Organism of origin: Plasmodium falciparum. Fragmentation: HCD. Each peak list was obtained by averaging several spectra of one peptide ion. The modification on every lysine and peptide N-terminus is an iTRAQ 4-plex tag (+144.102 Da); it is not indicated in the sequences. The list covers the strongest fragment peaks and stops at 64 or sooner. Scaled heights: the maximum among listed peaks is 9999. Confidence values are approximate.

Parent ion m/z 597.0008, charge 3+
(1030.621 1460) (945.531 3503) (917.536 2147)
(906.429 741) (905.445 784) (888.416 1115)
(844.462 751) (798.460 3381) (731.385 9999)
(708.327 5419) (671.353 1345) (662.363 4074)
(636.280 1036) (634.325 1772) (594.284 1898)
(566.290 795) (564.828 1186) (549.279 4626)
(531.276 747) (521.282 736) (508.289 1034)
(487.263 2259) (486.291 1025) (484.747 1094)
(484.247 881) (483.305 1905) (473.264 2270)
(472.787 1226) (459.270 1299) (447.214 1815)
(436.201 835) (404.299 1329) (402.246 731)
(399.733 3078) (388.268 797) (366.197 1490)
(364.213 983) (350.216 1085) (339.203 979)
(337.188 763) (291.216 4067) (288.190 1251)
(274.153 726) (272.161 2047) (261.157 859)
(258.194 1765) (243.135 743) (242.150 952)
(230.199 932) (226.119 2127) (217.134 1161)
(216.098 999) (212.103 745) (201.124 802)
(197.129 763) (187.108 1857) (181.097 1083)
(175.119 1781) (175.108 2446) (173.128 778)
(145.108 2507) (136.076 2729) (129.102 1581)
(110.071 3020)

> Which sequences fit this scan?
#1 ERSPLAFIPFSAGPR: high, 99%

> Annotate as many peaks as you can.
intact tag = 145.108; y(1) = 175.119; int. SAG = 216.098; int. AGP = 226.119; b(1) = 274.153; b(5)++ = 364.213; y(7)++ = 366.197; b(6)++ = 399.733; b(7)++ = 473.264; y(5) = 487.263; y(6) = 634.325; y(7) = 731.385; b(6) = 798.460; y(8) = 844.462; a(7) = 917.536; b(7) = 945.531